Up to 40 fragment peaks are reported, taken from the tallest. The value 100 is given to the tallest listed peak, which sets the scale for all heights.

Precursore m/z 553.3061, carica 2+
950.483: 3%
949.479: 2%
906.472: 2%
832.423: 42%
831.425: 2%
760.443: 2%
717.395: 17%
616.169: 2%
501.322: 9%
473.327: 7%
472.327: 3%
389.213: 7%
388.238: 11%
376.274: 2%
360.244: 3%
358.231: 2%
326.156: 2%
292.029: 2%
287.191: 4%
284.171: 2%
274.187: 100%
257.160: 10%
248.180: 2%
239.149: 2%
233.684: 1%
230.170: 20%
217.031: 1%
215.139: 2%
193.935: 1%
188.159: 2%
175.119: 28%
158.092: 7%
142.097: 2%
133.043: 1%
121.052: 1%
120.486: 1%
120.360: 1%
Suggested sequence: [TMT6plex]-GTITDDVR
Confidence: 99%
Other candidates: none close
Monoisotopic mass: 1104.5978 Da | Precursor mass error: -0.1 ppm | Share of listed intensity explained: 87% | Bond coverage: 6 of 7 | Source protein: Large ribosomal subunit protein eL18 (RPL18, Q07020) | Residues: 84-91 | Measured neutral mass: 1104.598 Da | Termini: one end was not made by the enzyme
Assigned peaks:
175.119  y(1)
274.187  y(2)
389.213  y(3)
287.191  b(1)
388.238  b(2)
501.322  b(3)
717.395  b(5)
832.423  b(6)
158.092  y(1)-NH3
257.160  y(2)-NH3
360.244  a(2)
473.327  a(3)
215.139  internal-TI
230.170  tag ion

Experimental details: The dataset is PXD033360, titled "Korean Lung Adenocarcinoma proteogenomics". Organism of origin: Homo sapiens. The digesting enzyme was trypsin. Fragment spectra were generated by HCD and measured on Q Exactive.